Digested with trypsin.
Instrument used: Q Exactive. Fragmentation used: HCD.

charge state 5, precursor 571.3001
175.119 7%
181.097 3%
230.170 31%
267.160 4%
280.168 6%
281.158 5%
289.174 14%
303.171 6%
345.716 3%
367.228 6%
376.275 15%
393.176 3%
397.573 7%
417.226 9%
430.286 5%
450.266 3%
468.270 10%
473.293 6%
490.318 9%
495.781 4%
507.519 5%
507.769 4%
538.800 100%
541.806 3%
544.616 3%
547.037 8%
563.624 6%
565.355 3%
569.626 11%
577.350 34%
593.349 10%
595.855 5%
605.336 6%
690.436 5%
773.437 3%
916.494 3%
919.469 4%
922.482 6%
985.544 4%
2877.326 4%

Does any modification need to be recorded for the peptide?
Yes, the following: a TMT 6/10/11-plex tag on the N-terminus, a TMT 6/10/11-plex tag on K6, carbamidomethylation on C9, oxidation on M14 and a TMT 6/10/11-plex tag on K19.

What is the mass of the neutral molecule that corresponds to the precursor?
(m/z − 1.00728) × 5 = 2851.464 Da.

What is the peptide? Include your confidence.
(tmt)-HTHIDK(tmt)PDC(cam)SGPPM(ox)DISNK(tmt) (secure)

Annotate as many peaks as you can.
y3 (577.350); intact tag (230.170); y1 (376.275); b11+++ (569.626); y2 (490.318); b5++ (417.226); b6+++ (397.573); y2-NH3 (473.293); b3 (605.336); b3++ (303.171); b1 (367.228); b6++ (595.855); y4 (690.436); y7-CH4SO (985.544); y4++ (345.716); b2-H2O (450.266)

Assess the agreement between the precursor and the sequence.
The calculated m/z is 571.2986, so the error is +2.7 ppm.

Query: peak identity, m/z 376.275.
The peak at m/z 376.275 is y1: the last residue (K), charge 1+.

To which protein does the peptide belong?
Transmembrane 9 superfamily member 2 (TM9SF2, Q99805), residues 242 to 260.

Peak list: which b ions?
b1, b3, b5, b6 and b11.